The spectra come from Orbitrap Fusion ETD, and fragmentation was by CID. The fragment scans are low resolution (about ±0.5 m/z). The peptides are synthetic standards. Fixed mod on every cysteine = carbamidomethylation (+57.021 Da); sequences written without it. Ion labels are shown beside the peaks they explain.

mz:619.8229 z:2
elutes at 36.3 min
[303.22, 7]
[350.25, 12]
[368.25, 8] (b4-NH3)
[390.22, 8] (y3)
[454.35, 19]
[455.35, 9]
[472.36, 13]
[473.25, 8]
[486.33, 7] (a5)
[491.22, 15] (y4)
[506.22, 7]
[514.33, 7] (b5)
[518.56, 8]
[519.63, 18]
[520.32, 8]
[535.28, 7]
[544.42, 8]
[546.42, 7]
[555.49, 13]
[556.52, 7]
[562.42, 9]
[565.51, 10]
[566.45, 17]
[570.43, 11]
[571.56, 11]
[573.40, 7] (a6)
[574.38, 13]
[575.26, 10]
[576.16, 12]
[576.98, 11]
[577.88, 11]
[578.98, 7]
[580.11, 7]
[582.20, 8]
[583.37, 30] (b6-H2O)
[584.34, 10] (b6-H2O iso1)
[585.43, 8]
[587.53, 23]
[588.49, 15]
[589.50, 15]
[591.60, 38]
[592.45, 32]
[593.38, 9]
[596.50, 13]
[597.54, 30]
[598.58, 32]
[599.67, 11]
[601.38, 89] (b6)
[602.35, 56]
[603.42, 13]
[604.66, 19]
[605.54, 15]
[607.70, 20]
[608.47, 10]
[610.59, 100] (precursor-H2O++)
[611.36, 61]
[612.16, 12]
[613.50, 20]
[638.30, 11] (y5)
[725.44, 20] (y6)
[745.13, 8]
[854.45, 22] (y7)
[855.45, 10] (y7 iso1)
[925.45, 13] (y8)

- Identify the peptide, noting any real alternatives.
  LSLAESFTNTR [99%]

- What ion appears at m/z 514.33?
  The annotation at m/z 514.33 is b5, which stands for the first 5 residues (LSLAE), charge 1+.